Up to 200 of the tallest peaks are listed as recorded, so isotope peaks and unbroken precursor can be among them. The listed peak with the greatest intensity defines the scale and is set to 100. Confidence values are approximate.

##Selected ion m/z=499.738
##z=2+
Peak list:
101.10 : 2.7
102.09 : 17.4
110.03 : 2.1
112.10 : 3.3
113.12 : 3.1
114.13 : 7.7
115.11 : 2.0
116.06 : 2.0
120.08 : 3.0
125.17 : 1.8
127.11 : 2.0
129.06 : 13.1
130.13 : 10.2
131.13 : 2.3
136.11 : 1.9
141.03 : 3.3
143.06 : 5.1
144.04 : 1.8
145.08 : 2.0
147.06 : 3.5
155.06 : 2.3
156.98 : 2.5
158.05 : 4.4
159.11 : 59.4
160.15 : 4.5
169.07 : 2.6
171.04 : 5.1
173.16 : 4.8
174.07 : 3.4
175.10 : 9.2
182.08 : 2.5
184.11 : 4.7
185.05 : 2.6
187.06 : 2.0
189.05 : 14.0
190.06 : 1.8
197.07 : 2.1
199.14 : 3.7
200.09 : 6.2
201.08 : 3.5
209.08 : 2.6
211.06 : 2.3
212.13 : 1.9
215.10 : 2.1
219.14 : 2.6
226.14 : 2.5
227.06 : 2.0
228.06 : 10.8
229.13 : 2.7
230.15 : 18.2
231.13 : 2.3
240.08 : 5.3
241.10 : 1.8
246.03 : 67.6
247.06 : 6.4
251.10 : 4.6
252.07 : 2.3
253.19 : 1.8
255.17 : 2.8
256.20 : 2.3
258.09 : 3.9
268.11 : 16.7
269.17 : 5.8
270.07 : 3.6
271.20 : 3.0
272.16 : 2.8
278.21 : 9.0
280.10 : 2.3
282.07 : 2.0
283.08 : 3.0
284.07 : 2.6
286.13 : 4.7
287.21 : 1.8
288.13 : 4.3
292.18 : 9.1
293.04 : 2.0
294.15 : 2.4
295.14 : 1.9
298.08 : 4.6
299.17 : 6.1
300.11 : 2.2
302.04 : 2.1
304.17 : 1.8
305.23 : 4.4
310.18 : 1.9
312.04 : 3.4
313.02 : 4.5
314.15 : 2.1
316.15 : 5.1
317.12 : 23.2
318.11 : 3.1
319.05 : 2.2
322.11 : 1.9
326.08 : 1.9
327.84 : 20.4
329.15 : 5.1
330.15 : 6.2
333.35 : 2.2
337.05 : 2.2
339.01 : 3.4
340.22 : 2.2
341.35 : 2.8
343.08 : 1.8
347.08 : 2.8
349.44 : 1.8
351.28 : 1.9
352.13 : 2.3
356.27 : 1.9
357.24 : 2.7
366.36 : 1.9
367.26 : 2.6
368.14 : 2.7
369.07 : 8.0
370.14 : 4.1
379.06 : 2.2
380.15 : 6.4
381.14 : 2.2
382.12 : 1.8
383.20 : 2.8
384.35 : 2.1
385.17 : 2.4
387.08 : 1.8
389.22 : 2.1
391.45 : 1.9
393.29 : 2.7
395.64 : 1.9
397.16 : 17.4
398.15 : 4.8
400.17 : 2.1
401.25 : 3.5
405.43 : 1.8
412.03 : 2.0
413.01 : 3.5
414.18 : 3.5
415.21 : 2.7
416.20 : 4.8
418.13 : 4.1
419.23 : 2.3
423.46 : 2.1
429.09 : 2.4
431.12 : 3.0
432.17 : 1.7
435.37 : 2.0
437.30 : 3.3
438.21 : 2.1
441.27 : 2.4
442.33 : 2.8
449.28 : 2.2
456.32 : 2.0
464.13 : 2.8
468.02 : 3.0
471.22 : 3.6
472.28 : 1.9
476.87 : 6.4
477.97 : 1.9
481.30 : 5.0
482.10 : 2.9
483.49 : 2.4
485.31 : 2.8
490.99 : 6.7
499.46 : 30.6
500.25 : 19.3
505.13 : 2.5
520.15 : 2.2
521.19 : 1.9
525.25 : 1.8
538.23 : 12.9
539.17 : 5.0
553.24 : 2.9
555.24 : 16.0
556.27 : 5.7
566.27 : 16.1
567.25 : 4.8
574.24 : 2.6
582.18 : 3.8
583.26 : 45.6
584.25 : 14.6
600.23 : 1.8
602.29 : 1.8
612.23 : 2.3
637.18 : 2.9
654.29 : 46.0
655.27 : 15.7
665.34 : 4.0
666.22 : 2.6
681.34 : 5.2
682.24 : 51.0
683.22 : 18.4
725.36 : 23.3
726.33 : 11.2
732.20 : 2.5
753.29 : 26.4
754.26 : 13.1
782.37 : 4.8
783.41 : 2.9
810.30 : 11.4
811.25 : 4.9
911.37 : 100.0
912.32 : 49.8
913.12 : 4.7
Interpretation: ASSGIS[Phospho]AAVR 99%
Molecular formula: C37H68N13O17P
Calculated mass: 997.4594 Da
Intensity explained: 28%
Bond coverage: 6 of 9
Observed mass: 997.461 Da
Order not fixed by the main ion series: A1-S2, G4-I5, S6-A7
Peak assignments:
175.10,y1
583.26,y5
292.18,y5++
753.29,y7
159.11,b2
246.03,b3
654.29,b7
725.36,b8
566.27,y5-NH3
228.06,b3-H2O
555.24,a6
567.25,y5-NH3 isotope
584.25,y5 isotope
655.27,b7 isotope
754.26,y7 isotope

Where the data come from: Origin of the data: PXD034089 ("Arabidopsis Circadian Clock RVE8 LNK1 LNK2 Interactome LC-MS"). The biological material was derived from Arabidopsis thaliana. Affinity purification-mass spectrometry was used to find time-of-day-specific protein interactors of the Arabidopsis circadian clock proteins RVE8, LNK1 and LNK2. HFC-tagged baits were purified from 10-day-old seedlings harvested at ZT5 and ZT9 under 12 h light:12 h dark cycles. YFP-COR27 and GFP-COR28 were also purified at ZT9. The sample: material: seedlings; medium: half-strength Murashige and Skoog agar with 1% sucrose; setting: 12 h light:12 h dark, 22 °C; treatment: YFP-COR27 bait; genotype: 35S::YFP-COR27; time: ZT9. Recorded on Orbitrap Fusion Lumos. Fragment tolerance: 0.5 m/z.